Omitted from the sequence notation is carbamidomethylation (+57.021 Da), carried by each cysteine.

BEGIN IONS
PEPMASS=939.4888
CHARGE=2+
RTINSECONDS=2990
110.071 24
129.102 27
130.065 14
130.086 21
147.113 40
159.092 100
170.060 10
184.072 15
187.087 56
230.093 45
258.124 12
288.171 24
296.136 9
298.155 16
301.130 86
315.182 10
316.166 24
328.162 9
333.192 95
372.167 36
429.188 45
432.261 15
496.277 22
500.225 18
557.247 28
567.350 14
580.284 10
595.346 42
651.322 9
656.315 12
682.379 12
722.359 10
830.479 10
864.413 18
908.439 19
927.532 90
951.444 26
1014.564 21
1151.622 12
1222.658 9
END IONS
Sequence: [Carbamyl]-WAAGAGVAHSPPSTLVWK
Chance of being right: 0.99
PTMs: carbamylation on the N-terminus
Calculated mass: 1876.9584 Da
Error: +2.5 ppm
Bond coverage: 14 of 17
Protein: Lamin-B2 (LMNB2, Q03252)
Location: 532-549
Protein's organism: Homo sapiens
Order taken from the database: P12-L15
Fragment ions: 147.113 y1+, 333.192 y2+, 432.261 y3+, 830.479 y7+, 927.532 y8+, 1014.564 y9+, 1151.622 y10+, 1222.658 y11+, 230.093 b1+, 301.130 b2+, 372.167 b3+, 429.188 b4+, 500.225 b5+, 557.247 b6+, 656.315 b7+, 864.413 b9+, 951.444 b10+, 129.102 y1-H2O+, 130.086 y1-NH3+, 315.182 y2-H2O+, 316.166 y2-NH3+, 296.136 int AHS, 496.277 int PPSTL, 595.346 int PPSTLV, 110.071 immonium H, 159.092 immonium W

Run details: The sample analysed here came from Homo sapiens. Recorded for this sample: clinical group: histologically normal; time: adult; material: CD4+ T cells; extract: basic reversed-phase peptide fractionation; method: basic reversed-phase fractionation, LTQ Orbitrap Velos; fraction: 01. Precursors were fragmented using HCD.